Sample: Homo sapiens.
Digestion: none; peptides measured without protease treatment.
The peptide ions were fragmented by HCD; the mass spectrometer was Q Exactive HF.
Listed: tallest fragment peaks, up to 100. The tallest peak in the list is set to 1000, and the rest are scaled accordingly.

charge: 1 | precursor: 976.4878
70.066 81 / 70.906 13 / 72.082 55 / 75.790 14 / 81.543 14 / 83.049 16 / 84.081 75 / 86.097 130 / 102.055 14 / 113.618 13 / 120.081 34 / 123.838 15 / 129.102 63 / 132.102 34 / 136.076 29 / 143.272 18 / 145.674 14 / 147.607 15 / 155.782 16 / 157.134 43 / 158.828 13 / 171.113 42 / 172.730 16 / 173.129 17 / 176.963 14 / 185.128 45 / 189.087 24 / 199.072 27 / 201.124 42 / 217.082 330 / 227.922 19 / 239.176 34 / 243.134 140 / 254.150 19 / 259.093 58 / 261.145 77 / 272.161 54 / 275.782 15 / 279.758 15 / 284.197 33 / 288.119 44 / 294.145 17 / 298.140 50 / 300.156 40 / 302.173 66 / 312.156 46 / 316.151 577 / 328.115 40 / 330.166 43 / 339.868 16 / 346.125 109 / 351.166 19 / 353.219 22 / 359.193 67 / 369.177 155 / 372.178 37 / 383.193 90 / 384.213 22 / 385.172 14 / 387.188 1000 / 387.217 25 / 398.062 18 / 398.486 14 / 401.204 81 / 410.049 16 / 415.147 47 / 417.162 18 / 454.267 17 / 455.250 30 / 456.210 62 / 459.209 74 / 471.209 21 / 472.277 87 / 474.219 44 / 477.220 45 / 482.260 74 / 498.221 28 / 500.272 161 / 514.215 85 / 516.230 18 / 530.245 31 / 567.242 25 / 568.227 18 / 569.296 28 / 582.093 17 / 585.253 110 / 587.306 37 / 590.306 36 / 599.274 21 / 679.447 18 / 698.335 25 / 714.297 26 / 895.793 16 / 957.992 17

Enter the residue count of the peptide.
The peptide has 9 residues.

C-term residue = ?
Residue: leucine or isoleucine (L/I).

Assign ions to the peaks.
ion	m/z
Imm-V	72.08
Imm-L/I	86.10
Imm-E	102.06
y1	132.10
int AI-CO	157.13
int VA	171.11
int IS-CO	173.13
int AI	185.13
a2	189.09
int IS	201.12
b2	217.08
y2-H2O	243.13
int AIS-H2O	254.15
int EE	259.09
y2	261.15
int AIS	272.16
int VAI	284.20
int EVA	300.16
int ISE-H2O	312.16
b3	316.15
int SEE-H2O	328.12
int ISE	330.17
int SEE	346.13
a4	359.19
b4-H2O	369.18
y3-H2O	372.18
b4	387.19
int AISE	401.20
y4-H2O	459.21
a5	472.28
y4	477.22
b5-H2O	482.26
b5	500.27
b6-H2O	569.30
b6	587.31
y5	590.31
b7-H2O	698.34

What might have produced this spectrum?
SEVAISEEL
Certainty: 0.99
Competing matches: none

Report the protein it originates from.
Reticulon-4 (RTN4, Q9NQC3), residues 1079 to 1087.

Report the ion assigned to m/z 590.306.
m/z 590.306 is assigned as y5, that is, the last 5 residues (ISEEL), charge 1+.

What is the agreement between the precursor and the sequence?
Taking 976.4833 as the calculated m/z, the error equals +4.6 ppm.

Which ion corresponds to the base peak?
The peak at m/z 387.188 is the ion b4, which here means the first 4 residues (SEVA), charge 1+.